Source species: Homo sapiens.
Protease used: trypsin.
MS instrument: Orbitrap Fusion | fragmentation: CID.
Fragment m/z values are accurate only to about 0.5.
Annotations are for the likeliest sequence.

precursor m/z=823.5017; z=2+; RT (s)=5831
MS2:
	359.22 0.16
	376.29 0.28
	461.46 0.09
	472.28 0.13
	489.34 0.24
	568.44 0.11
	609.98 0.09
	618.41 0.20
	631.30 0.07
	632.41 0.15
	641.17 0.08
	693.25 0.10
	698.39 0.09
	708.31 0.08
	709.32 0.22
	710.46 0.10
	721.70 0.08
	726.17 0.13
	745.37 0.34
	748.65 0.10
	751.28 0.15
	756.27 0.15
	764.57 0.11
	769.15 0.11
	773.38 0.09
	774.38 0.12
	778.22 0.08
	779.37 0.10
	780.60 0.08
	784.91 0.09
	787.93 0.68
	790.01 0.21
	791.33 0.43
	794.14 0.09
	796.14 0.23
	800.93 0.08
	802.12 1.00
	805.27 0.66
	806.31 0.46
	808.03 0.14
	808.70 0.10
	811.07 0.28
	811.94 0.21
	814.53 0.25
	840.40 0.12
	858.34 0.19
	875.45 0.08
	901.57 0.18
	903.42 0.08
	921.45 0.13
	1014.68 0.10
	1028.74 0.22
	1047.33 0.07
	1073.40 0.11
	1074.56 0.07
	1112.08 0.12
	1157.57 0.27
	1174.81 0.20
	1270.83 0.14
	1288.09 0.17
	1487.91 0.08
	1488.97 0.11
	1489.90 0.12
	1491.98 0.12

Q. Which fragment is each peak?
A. 359.22 = b(1)+, 376.29 = y(1)+, 472.28 = b(2)+, 489.34 = y(2)+, 618.41 = y(3)+, 632.41 = b(3)+, 745.37 = b(4)+, 814.53 = prec-H2O++, 840.40 = b(5)-H2O+, 858.34 = b(5)+, 901.57 = y(5)+, 1014.68 = y(6)+, 1028.74 = b(6)+, 1157.57 = b(7)+, 1174.81 = y(7)+, 1270.83 = b(8)+

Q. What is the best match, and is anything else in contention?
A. (tmt)-EIC(cam)LLK(ac)ELK(tmt)
Chance of being right: 99%

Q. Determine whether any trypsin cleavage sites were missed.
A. Missed sites: 0.

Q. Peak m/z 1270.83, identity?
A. The signal at m/z 1270.83 is annotated b(8)+: the first 8 residues (EICLLKEL), charge 1+.

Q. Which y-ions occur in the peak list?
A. y1, y2, y3, y5, y6 and y7.